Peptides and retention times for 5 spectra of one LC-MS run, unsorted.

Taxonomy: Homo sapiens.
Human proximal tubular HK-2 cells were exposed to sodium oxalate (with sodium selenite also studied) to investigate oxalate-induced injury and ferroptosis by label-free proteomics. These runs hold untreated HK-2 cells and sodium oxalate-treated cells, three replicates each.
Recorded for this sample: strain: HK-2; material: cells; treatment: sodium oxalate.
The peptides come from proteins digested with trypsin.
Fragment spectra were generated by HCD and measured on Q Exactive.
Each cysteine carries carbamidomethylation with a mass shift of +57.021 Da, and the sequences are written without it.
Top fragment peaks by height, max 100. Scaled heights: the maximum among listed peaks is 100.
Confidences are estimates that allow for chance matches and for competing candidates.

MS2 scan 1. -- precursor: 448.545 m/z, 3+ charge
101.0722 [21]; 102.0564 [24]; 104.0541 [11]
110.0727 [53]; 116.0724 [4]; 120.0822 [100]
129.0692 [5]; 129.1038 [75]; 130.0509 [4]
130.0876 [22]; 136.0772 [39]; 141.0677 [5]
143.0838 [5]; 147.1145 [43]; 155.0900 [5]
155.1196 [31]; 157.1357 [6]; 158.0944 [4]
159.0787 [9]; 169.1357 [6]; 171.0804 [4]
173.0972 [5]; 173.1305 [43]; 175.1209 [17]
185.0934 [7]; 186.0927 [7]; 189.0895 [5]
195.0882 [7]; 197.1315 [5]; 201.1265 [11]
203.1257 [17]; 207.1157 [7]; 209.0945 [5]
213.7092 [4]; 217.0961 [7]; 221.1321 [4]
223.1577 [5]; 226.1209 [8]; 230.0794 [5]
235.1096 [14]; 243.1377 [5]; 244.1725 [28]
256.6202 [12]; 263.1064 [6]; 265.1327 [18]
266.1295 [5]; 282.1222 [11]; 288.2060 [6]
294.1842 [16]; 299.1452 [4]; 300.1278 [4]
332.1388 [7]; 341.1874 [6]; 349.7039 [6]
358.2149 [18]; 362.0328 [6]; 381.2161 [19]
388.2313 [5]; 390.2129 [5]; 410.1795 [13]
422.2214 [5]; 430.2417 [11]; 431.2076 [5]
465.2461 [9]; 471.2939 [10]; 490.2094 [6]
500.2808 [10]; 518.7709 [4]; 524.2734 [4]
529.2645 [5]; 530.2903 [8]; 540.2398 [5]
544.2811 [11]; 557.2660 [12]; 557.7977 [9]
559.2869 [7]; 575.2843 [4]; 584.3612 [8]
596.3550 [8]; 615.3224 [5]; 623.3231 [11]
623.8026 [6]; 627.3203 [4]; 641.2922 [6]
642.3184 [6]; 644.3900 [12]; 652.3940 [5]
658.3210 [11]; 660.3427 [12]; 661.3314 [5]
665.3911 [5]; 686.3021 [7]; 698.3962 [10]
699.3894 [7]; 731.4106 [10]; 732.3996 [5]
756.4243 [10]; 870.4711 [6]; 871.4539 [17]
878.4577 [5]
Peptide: SGHQFENYSFK (secure, 99%)
Interpreted peaks:
101.0722 imm. Q
102.0564 imm. E
110.0727 imm. H
120.0822 imm. F
129.1038 y1-H2O
130.0876 y1-NH3
136.0772 imm. Y
147.1145 y1
282.1222 b3
294.1842 y2
381.2161 y3
410.1795 b4
544.2811 y4
641.2922 y5-NH3
658.3210 y5
686.3021 b6
tR = 19.6 min

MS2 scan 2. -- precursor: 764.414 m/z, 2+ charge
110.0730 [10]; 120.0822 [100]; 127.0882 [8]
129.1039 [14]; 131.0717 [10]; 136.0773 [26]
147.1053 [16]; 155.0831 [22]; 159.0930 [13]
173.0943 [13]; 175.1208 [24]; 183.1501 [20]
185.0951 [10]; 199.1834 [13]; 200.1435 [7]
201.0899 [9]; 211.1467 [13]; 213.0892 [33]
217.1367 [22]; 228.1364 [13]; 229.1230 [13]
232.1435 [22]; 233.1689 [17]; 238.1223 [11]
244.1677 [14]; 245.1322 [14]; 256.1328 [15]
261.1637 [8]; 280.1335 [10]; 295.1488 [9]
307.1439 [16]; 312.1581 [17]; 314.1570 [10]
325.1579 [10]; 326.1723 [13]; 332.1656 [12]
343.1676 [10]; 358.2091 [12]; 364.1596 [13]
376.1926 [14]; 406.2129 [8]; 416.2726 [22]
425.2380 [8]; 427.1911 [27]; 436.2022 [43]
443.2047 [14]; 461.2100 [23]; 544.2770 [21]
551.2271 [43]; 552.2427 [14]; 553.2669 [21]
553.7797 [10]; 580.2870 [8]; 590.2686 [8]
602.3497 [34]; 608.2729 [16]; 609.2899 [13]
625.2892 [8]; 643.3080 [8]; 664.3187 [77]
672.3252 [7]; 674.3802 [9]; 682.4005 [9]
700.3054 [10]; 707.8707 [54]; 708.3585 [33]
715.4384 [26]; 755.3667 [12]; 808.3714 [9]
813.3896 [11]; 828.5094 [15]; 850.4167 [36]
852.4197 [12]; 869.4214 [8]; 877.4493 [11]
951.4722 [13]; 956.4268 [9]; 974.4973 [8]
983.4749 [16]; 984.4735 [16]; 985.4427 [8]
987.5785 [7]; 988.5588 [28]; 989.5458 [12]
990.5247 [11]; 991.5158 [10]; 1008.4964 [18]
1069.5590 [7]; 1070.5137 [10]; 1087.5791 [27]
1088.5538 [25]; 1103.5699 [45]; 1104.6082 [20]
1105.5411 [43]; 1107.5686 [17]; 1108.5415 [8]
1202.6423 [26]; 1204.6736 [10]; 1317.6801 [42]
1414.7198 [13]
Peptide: IPDVDCLLWAIGR (secure, 99%)
Interpreted peaks:
159.0930 imm. W
175.1208 y1
183.1501 a2
211.1467 b2
232.1435 y2
312.1581 int PDV
326.1723 b3
358.2091 y6++
416.2726 y4
425.2380 b4
602.3497 y5
700.3054 b6
707.8707 y12++
715.4384 y6
813.3896 b7
828.5094 y7
988.5588 y8
1103.5699 y9
1202.6423 y10
1317.6801 y11
1414.7198 y12
tR = 139.1 min

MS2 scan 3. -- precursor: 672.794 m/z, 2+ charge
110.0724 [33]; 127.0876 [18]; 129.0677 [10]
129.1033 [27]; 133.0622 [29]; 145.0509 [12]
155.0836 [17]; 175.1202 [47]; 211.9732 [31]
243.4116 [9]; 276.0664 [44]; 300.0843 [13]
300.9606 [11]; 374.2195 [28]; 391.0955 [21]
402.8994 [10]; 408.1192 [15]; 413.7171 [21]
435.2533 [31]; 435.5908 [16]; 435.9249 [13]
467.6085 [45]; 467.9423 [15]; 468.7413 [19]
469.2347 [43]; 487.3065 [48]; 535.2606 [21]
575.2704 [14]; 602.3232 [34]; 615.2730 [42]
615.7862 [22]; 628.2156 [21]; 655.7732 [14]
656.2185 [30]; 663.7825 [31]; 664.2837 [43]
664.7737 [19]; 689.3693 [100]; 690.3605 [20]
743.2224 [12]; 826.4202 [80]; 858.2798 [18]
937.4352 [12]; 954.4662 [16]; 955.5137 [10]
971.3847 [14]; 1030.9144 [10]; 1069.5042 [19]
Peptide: DCDQHSDIAQR (secure, 99%)
Interpreted peaks:
110.0724 imm. H
175.1202 y1
276.0664 b2
374.2195 y3
391.0955 b3
413.7171 y7++
468.7413 y8-H2O++
469.2347 y8-NH3++
487.3065 y4
535.2606 y9++
602.3232 y5
615.2730 y10++
628.2156 a5
656.2185 b5
663.7825 prec-H2O++
664.2837 prec-NH3++
689.3693 y6
826.4202 y7
858.2798 b7
937.4352 y8-NH3
954.4662 y8
1069.5042 y9
tR = 13.1 min

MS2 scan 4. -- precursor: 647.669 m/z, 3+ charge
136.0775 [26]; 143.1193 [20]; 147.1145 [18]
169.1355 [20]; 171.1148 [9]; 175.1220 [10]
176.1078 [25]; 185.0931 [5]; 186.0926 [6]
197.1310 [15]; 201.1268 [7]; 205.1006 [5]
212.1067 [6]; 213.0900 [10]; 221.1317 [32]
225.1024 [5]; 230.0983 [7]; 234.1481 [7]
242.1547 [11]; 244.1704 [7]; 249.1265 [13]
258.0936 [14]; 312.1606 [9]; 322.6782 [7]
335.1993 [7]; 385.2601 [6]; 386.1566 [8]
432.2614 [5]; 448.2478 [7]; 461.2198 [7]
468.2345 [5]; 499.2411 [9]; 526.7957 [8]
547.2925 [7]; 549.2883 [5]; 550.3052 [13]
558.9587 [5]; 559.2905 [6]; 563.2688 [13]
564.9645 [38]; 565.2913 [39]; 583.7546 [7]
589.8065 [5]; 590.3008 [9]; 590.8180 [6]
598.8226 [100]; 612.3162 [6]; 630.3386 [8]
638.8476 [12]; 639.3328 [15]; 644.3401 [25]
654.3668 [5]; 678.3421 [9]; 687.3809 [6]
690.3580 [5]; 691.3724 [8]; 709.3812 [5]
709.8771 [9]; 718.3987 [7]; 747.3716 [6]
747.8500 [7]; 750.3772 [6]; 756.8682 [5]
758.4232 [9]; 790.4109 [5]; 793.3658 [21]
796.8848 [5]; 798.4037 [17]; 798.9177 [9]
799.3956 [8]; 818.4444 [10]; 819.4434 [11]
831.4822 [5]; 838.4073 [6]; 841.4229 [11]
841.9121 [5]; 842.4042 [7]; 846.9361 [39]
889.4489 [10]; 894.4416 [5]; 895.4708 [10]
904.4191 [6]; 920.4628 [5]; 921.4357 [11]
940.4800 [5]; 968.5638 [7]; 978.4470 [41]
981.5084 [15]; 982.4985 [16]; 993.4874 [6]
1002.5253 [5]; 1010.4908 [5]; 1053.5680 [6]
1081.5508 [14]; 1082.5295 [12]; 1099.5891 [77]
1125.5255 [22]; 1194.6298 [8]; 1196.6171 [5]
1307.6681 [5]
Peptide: FTPCQLLADHANSPNKK (secure, 99%)
Interpreted peaks:
147.1145 y1
221.1317 a2
249.1265 b2
448.2478 y8++
564.9645 y15+++
654.3668 y12++
687.3809 y6
709.3812 y13-H2O++
709.8771 y13-NH3++
718.3987 y13++
747.3716 b6
758.4232 y7
798.4037 y14++
838.4073 y15-NH3++
846.9361 y15++
895.4708 y8
993.4874 y9-NH3
1010.4908 y9
1081.5508 y10
1194.6298 y11
tR = 26.7 min

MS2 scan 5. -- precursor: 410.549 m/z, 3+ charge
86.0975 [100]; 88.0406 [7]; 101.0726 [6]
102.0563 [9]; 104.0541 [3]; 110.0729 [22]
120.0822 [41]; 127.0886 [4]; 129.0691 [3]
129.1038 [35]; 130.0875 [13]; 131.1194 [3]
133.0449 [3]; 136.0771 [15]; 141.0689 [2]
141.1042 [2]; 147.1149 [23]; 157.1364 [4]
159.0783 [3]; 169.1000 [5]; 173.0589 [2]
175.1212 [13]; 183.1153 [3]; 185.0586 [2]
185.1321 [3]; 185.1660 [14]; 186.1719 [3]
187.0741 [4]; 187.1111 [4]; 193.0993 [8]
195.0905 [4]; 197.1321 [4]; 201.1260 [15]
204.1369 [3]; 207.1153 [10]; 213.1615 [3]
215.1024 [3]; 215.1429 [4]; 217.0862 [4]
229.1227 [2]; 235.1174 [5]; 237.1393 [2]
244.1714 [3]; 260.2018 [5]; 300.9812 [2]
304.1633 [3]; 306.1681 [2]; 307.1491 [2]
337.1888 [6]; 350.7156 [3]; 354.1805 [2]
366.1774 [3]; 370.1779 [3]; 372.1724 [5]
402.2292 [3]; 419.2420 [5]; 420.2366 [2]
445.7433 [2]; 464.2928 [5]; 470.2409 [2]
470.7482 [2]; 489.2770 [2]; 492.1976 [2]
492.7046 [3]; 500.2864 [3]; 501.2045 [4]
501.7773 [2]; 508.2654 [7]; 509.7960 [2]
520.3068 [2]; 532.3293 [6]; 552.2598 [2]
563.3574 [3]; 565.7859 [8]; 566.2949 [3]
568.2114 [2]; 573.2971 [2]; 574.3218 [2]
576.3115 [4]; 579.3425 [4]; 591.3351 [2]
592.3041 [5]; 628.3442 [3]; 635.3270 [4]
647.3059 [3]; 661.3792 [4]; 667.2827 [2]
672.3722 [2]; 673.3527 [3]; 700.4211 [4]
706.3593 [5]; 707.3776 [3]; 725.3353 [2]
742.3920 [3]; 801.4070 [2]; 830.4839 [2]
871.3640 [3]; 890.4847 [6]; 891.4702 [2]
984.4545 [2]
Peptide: VDGEEHVGFLK (secure, 99%)
Interpreted peaks:
86.0975 imm. L/I
88.0406 imm. D
102.0563 imm. E
110.0729 imm. H
120.0822 imm. F
129.1038 y1-H2O
130.0875 y1-NH3
147.1149 y1
159.0783 int GE-CO
173.0589 int DG
187.0741 int GE
187.1111 a2
204.1369 y3++
215.1024 b2
237.1393 int HV
260.2018 y2
350.7156 y6++
464.2928 y4
470.7482 y8-H2O++
508.2654 y9++
563.3574 y5
565.7859 y10++
667.2827 b6
700.4211 y6
tR = 23.2 min